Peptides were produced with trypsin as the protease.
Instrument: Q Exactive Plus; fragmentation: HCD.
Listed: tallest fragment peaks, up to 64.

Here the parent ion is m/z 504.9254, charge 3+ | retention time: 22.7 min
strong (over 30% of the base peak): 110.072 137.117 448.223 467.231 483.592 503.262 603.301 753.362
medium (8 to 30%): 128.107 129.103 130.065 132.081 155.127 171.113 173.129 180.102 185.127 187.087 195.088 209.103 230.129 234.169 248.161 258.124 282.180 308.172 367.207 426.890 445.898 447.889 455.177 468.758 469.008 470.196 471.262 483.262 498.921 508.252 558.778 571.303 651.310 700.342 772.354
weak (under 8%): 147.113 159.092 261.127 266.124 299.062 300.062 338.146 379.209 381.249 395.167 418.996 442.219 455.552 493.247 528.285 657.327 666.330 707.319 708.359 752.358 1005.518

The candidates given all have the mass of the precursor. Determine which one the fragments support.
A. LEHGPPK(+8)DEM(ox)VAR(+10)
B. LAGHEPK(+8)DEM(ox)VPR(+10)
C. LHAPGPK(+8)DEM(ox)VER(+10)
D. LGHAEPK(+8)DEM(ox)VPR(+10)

D (LGHAEPK(+8)DEM(ox)VPR(+10)). b and y ions matched in the spectrum: 2 for A, 12 for B, 2 for C and 15 for D.

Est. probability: 0.99
Assigned peaks:
ion	m/z
y_11^3+	448.223
y_8^2+	503.262
y_12^3+	467.231
Imm-H	110.072
parent-CH4SO^3+	483.592
y_10^2+	603.301
b_3	308.172
b_5	508.252
y_6	772.354
y_12^2+	700.342
y_8-CH4SO^2+	471.262
parent-H2O^3+	498.921
y_9-H2O^2+	558.778
y_2	282.180
b_2	171.113
y_10-CH4SO^2+	571.303
y_1	185.127
y_5	657.327
y_6-CH4SO	708.359
y_3	381.249
y_4	528.285
b_9^2+	493.247
b_4	379.209
internal GHAE	395.167
internal GHA	266.124
internal HAE	338.146
y_8	1005.518